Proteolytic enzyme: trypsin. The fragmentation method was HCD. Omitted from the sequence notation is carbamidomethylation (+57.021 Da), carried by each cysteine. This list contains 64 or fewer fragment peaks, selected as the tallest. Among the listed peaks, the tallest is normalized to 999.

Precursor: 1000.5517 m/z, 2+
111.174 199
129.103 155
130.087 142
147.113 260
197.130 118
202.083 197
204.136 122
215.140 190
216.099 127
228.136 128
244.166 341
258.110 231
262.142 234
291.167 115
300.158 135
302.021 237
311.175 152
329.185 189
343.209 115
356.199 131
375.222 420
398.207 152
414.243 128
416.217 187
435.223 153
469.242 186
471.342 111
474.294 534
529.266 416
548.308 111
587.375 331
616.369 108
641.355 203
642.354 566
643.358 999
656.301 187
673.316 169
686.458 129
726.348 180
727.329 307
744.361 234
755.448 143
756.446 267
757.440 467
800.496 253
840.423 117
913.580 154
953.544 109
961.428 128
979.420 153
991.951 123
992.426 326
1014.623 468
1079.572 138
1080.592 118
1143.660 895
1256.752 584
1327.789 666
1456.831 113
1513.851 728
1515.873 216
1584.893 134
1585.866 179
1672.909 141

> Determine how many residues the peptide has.
It has 19 residues.

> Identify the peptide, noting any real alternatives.
LTNSAGEAIETLNVIVLDK (near certain)

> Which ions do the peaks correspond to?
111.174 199 unknown
129.103 155 y1-H2O
130.087 142 y1-NH3
147.113 260 y1
197.130 118 b2-H2O
202.083 197 internal NS
204.136 122 unknown
215.140 190 b2
216.099 127 internal TN
228.136 128 internal LN
244.166 341 unknown
258.110 231 internal AGE
262.142 234 y2
291.167 115 unknown
300.158 135 unknown
302.021 237 unknown
311.175 152 b3-H2O
329.185 189 b3
343.209 115 unknown
356.199 131 unknown
375.222 420 y3
398.207 152 b4-H2O
414.243 128 unknown
416.217 187 b4
435.223 153 unknown
469.242 186 b5-H2O
471.342 111 unknown
474.294 534 y4
529.266 416 unknown
548.308 111 unknown
587.375 331 y5
616.369 108 unknown
641.355 203 unknown
642.354 566 unknown
643.358 999 unknown
656.301 187 b7-NH3
673.316 169 b7
686.458 129 y6
726.348 180 b8-H2O
727.329 307 b8-NH3
744.361 234 b8
755.448 143 unknown
756.446 267 unknown
757.440 467 y14++
800.496 253 y7
840.423 117 b9-NH3
913.580 154 y8
953.544 109 unknown
961.428 128 unknown
979.420 153 unknown
991.951 123 unknown
992.426 326 unknown
1014.623 468 y9
1079.572 138 unknown
1080.592 118 unknown
1143.660 895 y10
1256.752 584 y11
1327.789 666 y12
1456.831 113 y13
1513.851 728 y14
1515.873 216 unknown
1584.893 134 y15
1585.866 179 unknown
1672.909 141 unknown

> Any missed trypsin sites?
No site was missed.

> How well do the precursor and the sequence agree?
Referenced to the computed m/z of 1000.5491, the error is +2.6 ppm.

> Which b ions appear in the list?
b2, b3, b4, b7 and b8.

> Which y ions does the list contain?
y1, y2, y3, y4, y5, y6, y7, y8, y9, y10, y11, y12, y13, y14 and y15.